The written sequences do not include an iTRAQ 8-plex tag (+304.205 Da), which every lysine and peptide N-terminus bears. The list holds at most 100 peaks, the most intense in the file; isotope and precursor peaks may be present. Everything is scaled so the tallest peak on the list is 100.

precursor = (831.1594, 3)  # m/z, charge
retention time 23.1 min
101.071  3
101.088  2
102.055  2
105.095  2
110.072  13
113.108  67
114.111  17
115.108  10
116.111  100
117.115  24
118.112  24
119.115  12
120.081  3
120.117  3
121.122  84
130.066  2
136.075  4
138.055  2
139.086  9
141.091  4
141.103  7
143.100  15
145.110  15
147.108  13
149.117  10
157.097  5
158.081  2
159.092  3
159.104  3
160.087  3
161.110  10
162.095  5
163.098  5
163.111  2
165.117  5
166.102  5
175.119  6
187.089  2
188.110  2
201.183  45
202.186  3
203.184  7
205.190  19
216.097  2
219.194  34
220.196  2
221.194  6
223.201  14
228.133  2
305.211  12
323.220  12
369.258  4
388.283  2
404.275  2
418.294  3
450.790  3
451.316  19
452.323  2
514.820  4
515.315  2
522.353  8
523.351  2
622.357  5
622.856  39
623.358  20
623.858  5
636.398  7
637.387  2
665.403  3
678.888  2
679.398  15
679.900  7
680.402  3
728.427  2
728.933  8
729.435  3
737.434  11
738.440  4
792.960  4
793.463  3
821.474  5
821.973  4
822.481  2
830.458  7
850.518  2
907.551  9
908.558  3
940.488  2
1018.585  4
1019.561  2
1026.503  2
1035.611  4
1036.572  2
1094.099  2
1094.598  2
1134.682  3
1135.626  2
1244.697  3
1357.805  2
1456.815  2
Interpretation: KYQTDIVQGLTNAK [0.99]
Elemental formula: C90[13C]21H187N28[15N]3O32; Mass error: -0.4 ppm; Intensity explained: 62%; Measured neutral mass: 2490.456 Da
What each peak is: Q immonium at 101.071 | tag reporter at 113.108 | tag reporter at 114.111 | tag reporter at 115.108 | tag reporter at 116.111 | tag reporter at 117.115 | tag reporter at 118.112 | tag reporter at 119.115 | tag reporter at 120.117 | tag reporter at 121.122 | Y immonium at 136.075 | intact tag at 305.211 | b1^2 at 369.258 | b2^2 at 450.790 | y1 at 451.316 | y1+i at 452.323 | b3^2 at 514.820 | y2 at 522.353 | b5^2 at 622.856 | b5^2+i at 623.358 | b5^2+2i at 623.858 | y3 at 636.398 | b6^2 at 679.398 | b6^2+i at 679.900 | b6^2+2i at 680.402 | b7^2 at 728.933 | b7^2+i at 729.435 | y4 at 737.434 | y4+i at 738.440 | b8^2 at 792.960 | b8^2+i at 793.463 | b9^2 at 821.474 | b9^2+i at 821.973 | b9^2+2i at 822.481 | y5 at 850.518 | y6 at 907.551 | y6+i at 908.558 | y7-NH3 at 1018.585 | y7 at 1035.611 | y8 at 1134.682 | b5 at 1244.697 | b6 at 1357.805

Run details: The sample was obtained from Acanthochromis polyacanthus. Proteins were cut into peptides with trypsin. Spectra from Q Exactive HF.